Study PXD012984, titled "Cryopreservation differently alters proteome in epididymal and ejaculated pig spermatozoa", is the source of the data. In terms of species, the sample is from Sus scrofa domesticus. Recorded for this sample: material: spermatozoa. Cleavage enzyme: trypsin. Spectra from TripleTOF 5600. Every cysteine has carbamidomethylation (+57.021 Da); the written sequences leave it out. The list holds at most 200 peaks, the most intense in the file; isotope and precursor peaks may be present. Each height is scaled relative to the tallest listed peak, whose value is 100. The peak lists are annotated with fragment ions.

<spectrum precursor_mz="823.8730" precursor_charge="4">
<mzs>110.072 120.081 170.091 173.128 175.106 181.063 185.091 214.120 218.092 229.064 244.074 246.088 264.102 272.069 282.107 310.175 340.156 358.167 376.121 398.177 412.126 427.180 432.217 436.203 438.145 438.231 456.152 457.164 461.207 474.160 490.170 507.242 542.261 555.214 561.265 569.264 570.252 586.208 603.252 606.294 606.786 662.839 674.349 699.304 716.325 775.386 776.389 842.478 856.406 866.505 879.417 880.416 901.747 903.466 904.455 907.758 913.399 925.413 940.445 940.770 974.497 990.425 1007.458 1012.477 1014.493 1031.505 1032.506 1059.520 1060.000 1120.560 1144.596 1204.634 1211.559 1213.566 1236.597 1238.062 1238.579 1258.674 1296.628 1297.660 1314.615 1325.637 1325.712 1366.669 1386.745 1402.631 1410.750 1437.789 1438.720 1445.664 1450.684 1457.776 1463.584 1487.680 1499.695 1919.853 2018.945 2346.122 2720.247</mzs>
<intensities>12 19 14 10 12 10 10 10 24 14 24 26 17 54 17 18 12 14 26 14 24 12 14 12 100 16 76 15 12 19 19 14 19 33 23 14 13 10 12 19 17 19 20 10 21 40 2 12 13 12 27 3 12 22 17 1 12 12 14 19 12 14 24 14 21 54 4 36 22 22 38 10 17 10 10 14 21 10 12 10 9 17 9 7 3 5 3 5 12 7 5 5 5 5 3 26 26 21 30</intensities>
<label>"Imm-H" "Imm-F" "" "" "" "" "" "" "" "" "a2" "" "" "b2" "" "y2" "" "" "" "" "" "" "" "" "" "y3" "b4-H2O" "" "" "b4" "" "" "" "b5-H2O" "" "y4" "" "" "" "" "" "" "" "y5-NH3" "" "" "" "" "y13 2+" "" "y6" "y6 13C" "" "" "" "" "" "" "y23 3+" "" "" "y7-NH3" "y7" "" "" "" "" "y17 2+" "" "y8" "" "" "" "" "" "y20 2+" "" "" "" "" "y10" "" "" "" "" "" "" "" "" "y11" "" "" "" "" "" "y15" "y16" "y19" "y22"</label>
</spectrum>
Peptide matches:
1. (pyro)-QCTTVNMEDLVVAHHEMGHIQYFMQYK - confident
Modifications: cyclisation to pyroglutamate on the N-terminus | Molecular formula: C144H214N38O43S4 | Theoretical neutral mass: 3291.4610 Da | Precursor mass error: +0.6 ppm